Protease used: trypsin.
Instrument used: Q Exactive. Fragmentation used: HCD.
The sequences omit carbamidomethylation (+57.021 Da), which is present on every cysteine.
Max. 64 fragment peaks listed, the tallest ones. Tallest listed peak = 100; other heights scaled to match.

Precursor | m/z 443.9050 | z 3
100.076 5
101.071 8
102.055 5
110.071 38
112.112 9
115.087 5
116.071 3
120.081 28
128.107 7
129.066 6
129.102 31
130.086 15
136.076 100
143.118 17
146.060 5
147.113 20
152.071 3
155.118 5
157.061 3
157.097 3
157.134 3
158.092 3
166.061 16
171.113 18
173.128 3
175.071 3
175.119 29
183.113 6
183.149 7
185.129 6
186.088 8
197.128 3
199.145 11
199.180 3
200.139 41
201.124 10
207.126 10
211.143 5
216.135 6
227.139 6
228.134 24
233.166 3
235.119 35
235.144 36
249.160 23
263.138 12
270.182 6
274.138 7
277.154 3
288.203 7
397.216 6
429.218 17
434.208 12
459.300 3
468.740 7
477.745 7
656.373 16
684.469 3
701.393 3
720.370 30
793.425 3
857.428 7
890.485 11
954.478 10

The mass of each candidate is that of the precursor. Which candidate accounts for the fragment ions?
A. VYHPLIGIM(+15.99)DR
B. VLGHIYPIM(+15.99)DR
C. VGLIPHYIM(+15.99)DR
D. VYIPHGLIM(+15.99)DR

D, i.e. VYIPHGLIM(+15.99)DR.

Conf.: almost certain
Ion assignments:
| m/z | ion |
|---|---|
| 110.071 | imm. H |
| 136.076 | imm. Y |
| 158.092 | y1-17 |
| 175.119 | y1 |
| 235.144 | a2 |
| 263.138 | b2 |
| 397.216 | y7-64(2+) |
| 429.218 | y7(2+) |
| 468.740 | y8-18(2+) |
| 477.745 | y8(2+) |
| 656.373 | y6-64 |
| 720.370 | y6 |
| 857.428 | y7 |
| 890.485 | y8-64 |
| 954.478 | y8 |